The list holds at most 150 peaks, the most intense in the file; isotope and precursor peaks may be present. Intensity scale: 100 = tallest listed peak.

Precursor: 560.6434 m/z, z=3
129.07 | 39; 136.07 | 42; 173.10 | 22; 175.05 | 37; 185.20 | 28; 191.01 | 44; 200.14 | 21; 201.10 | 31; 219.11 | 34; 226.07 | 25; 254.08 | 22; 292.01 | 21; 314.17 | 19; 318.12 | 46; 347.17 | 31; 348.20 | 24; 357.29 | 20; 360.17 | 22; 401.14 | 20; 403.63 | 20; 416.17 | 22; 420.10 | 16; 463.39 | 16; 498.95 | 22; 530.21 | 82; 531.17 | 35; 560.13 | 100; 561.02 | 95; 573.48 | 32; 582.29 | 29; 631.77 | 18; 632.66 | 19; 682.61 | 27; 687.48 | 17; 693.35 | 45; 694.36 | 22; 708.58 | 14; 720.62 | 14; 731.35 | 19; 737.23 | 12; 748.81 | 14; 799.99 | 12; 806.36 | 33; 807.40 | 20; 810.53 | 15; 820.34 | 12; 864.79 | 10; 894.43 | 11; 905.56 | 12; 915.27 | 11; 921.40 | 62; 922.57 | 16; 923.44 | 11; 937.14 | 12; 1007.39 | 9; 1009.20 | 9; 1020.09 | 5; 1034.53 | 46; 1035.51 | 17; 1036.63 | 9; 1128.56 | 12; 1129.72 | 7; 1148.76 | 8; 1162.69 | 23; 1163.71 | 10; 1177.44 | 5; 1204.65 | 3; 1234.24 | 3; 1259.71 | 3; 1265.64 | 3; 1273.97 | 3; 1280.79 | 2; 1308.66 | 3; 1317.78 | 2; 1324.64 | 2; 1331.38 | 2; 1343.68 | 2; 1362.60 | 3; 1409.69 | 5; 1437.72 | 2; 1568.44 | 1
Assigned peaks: immonium Y at 136.07 | y1 at 175.05 | a2 at 191.01 | b2 at 219.11 | b3 at 318.12 | y6++ at 347.17 | y3 at 360.17 | b4-H2O at 401.14 | y7++ at 403.63 | y5 at 530.21 | y5 isotope at 531.17 | y10++ at 582.29 | y11++ at 631.77 | y6 at 693.35 | y6 isotope at 694.36 | y13++ at 731.35 | y7 at 806.36 | y7 isotope at 807.40 | y8 at 921.40 | y8 isotope at 922.57 | y9 at 1034.53 | y9 isotope at 1035.51 | y10 at 1162.69 | y10 isotope at 1163.71 | y12 at 1362.60
Top hit: M(+15.99)AVTVQLDLYGIGKR [99%]
Modified residues: oxidation on M1 | Theoretical neutral mass: 1678.9076 Da | Matched intensity: 46% | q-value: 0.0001 | Measured neutral mass: 1678.908 Da

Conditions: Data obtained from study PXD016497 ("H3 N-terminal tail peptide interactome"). Source species: Xenopus laevis. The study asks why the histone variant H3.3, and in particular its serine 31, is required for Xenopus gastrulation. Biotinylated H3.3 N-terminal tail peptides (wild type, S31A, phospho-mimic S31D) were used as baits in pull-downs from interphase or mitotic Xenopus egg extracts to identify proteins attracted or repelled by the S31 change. The sample: material: egg extract; extract: biotinylated H3.3 N-terminal tail peptide pull-down, streptavidin beads. The proteins were cleaved with trypsin. Instrument: Orbitrap Fusion (fragmentation by HCD). Expect fragment mass errors of up to 0.5 m/z.